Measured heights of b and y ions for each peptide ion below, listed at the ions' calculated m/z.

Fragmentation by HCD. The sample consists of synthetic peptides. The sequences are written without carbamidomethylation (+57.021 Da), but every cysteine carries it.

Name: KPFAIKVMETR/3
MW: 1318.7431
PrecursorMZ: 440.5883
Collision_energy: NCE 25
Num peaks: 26
175.119 4 y1
226.155 4 b2
268.628 2 y4++
276.167 15 y2
318.163 7 y5++
373.223 1 b3
382.210 5 y6++
392.758 9 b7++
405.209 14 y3
438.752 2 y7++
444.261 3 b4
458.278 7 b8++
474.271 7 y8++
522.799 3 b9++
536.250 40 y4
547.805 22 y9++
557.345 19 b5
596.331 100 y10++
635.318 24 y5
685.440 11 b6
763.413 11 y6
784.508 1 b7
876.497 4 y7
915.548 1 b8
947.534 5 y8
1094.603 1 y9

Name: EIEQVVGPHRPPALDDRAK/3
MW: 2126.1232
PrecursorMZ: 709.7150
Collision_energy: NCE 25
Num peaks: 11
147.113 11 y1
243.134 15 b2
500.235 12 b4
569.820 9 y10++
599.304 17 b5
686.876 32 y12++
715.387 100 y13++
764.921 98 y14++
814.455 42 y15++
878.484 26 y16++
943.006 55 y17++

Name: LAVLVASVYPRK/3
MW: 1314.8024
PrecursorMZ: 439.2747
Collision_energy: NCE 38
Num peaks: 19
147.113 2 y1
185.128 37 b2
282.169 2 y4++
284.197 35 b3
303.214 3 y2
331.703 1 y5++
375.219 6 y6++
397.281 4 b4
400.267 35 y3
410.737 6 y7++
460.272 3 y8++
496.349 1 b5
516.814 2 y9++
563.330 41 y4
662.398 21 y5
749.430 56 y6
820.468 100 y7
919.536 45 y8
1032.620 10 y9

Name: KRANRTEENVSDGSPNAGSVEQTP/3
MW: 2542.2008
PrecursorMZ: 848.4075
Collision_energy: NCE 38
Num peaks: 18
116.071 56 y1
217.118 25 y2
493.262 7 b8++
550.284 6 b9++
599.818 8 b10++
643.334 3 b11++
700.847 100 b12++
729.358 14 b13++
772.874 40 b14++
821.401 2 b15++
878.422 30 b16++
913.941 10 b17++
942.451 14 b18++
985.967 17 b19++
1035.502 5 b20++
1086.506 8 y11
1100.023 19 b21++
1164.052 4 b22++

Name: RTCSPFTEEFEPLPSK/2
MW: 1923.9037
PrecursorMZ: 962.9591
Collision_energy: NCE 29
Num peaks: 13
147.113 11 y1
234.145 8 y2
331.198 100 y3
541.334 26 y5
554.740 4 b9++
741.322 4 b12++
850.388 6 b7
946.488 4 y8
979.430 5 b8
1108.473 13 b9
1255.541 5 b10
1384.584 38 b11
1594.721 44 b13

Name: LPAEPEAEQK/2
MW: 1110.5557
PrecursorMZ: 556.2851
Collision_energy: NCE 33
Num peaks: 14
147.113 32 y1
211.144 20 b2
275.171 6 y2
282.181 10 b3
351.177 7 y6++
411.224 10 b4
475.251 9 y4
499.743 100 y9++
604.294 5 y5
701.346 65 y6
708.356 5 b7
830.389 19 y7
901.426 31 y8
998.479 12 y9

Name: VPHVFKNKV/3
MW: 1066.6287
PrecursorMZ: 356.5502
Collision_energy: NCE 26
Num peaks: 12
118.086 3 y1
197.128 4 b2
246.181 4 y2
334.187 9 b3
360.224 7 y3
436.261 40 y7++
475.782 6 b8++
484.787 100 y8++
488.319 5 y4
635.388 17 y5
734.456 25 y6
871.515 5 y7